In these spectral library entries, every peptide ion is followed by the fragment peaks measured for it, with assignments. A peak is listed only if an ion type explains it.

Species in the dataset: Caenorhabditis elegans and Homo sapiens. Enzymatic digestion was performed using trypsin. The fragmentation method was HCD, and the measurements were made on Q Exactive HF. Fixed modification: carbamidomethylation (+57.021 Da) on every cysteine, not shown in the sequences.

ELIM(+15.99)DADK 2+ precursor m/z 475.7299
84.045   11 imm E-H2O
84.081   18 imm K-NH3
86.097   100 imm L/I
102.056   9 a1
129.103   21 y1-H2O
130.087   14 y1-NH3
147.113   26 y1
215.139   31 a2
243.134   7 b2
333.177   9 y3
448.204   13 y4
531.245   9 y5-CH4SO
595.242   16 y5
644.323   8 y6-CH4SO
Confidence: 0.99

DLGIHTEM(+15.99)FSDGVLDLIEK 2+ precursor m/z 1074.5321
201.124   49 a2
229.118   68 b2
258.145   100 a3
276.157   79 y2
286.140   91 b3
389.242   57 y3
502.324   69 y4
536.286   69 b5
617.351   42 y5
637.334   43 b6
660.284   48 b12++
730.445   41 y6
766.373   49 b7
886.530   50 y8
1042.530   60 prec-CH4SO++
1319.544   40 b12
1418.636   45 b13
1548.774   39 y14-CH4SO
1646.733   42 b15
Confidence: 0.99

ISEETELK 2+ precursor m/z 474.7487
84.045   8 imm E-H2O
84.081   17 imm K-NH3
86.097   100 imm L/I
102.056   9 imm E
129.102   26 y1-H2O
130.087   13 y1-NH3
147.113   28 y1
173.128   9 a2
201.124   10 b2
260.197   9 y2
835.406   11 y7
Confidence: 0.98

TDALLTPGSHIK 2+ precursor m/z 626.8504
110.072   67 imm H
129.103   37 y1-H2O
130.087   27 y1-NH3
147.113   47 y1
217.082   68 b2
288.119   100 b3
379.172   15 internal PGSH
401.203   17 b4
492.257   16 internal PGSHI
638.363   60 y6
739.412   36 y7
852.499   24 y8
Confidence: 0.99